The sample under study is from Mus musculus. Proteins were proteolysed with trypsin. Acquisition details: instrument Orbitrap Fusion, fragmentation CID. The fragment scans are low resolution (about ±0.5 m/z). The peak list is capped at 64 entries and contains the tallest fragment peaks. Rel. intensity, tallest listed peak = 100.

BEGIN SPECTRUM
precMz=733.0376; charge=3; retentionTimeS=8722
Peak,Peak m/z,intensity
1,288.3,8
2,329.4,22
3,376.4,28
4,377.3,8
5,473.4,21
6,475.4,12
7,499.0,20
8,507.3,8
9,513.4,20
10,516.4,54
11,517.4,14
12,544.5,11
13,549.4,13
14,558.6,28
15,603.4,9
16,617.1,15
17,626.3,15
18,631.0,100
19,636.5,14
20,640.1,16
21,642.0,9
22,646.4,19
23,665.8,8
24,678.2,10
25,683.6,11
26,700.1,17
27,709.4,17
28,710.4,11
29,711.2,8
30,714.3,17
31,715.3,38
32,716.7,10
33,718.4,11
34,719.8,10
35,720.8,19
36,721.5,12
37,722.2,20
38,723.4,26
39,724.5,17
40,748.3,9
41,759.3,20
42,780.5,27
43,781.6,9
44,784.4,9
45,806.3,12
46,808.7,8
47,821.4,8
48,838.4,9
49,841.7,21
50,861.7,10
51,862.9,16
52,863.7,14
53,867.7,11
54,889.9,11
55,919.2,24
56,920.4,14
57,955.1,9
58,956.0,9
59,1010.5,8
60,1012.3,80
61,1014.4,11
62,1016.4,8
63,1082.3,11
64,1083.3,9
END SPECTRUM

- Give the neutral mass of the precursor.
  Subtract 1.00728 from the m/z and multiply the result by 3: 2196.091 Da.

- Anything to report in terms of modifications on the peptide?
  Yes: a TMT 6/10/11-plex tag on the N-terminus and carbamidomethylation on C11.

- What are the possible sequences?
    (+229.16)-VPSPGISFTYC(+57.02)ENPMIR	99%

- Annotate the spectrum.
  288.3 y2+
516.4 y4+
759.3 y6+
1082.3 y8+
665.8 y10++
709.4 y11++
329.4 b1+
513.4 b3+
780.5 b6+
867.7 b7+
558.6 b9++
640.1 b10++
719.8 b11++
784.4 b12++
841.7 b13++
889.9 b14++
1012.3 b16++
631.0 b10-H2O++
517.4 y4+ M+1
781.6 b6+ M+1
1083.3 y8+ M+1

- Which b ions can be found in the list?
  b1, b3, b6, b7, b9, b10, b11, b12, b13, b14 and b16.

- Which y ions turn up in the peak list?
  y2, y4, y6, y8, y10 and y11.

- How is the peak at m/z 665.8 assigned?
  The peak at m/z 665.8 comes from y10++, that is, the last 10 residues (FTYCENPMIR), charge 2+.

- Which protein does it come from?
  Plexin-B2 (Plxnb2, B2RXS4), residues 973 to 989 (not unique: other genes encoding it, 1).